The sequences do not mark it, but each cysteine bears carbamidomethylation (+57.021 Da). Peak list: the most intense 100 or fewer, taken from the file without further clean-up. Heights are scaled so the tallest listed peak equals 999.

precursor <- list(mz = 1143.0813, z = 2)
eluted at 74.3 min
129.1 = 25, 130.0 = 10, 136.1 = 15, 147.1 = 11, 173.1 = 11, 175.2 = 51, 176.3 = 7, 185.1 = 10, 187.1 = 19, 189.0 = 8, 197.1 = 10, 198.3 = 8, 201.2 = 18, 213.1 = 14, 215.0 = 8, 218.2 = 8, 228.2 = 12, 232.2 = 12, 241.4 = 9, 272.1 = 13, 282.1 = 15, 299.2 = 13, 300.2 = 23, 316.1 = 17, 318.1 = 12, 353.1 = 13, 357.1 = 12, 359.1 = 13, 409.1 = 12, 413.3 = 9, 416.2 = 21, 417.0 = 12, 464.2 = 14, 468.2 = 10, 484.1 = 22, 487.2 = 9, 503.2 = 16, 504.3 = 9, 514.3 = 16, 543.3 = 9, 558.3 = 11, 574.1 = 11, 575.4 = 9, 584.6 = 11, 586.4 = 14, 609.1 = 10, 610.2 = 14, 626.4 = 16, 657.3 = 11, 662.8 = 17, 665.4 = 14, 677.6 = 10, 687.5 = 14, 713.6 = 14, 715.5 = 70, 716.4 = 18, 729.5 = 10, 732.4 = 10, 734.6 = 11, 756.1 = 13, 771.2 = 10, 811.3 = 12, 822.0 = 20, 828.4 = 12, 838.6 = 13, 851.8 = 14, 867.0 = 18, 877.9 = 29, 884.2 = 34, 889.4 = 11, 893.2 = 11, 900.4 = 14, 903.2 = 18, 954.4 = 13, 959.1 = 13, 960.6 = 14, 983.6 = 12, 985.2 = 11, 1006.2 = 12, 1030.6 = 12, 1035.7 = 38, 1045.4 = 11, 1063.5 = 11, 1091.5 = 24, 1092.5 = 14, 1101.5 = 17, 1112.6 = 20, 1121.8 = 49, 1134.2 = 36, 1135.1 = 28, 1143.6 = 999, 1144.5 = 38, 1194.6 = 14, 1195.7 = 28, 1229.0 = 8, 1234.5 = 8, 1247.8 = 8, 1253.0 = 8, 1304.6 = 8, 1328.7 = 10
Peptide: SETLAPNIRPDCTDALTAALR
Conf.: probable
Also possible: none
Mods: only the fixed ones
Formula: C95H161N29O34S
Calculated mass: 2284.1481 Da
Precursor mass error: -0.0 ppm
Matched intensity: 13%
Cleavages seen: 6 of 20
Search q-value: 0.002
From protein: Methionine synthase (metH, A0QZX6)
Location: 6-26
Measured neutral mass: 2284.148 Da
Order taken from the database: S1-T3, L4-D11, C12-D14, A15-L16, T17-A18, A19-L20
Fragment annotation: y(1) at 175.2; a(2) at 189.0; b(3)-H2O at 300.2; b(3) at 318.1; y(3) at 359.1; y(5)-NH3 at 514.3; y(7) at 715.5; y(7)+i at 716.4; b(16)^2 at 877.9; y(10) at 1091.5; y(10)+i at 1092.5; precursor-H2O^2 at 1134.2; b(11) at 1194.6

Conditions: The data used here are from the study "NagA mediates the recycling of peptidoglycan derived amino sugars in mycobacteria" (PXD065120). The material is from Mycolicibacterium smegmatis. Recorded for this sample: material: whole cells; medium: Middlebrook 7H9; time: mid-exponential phase (OD600 0.8); genotype: wild type. Protease: trypsin. Recorded on Orbitrap Fusion. Fragment masses are of low resolution, good to about 0.5 m/z.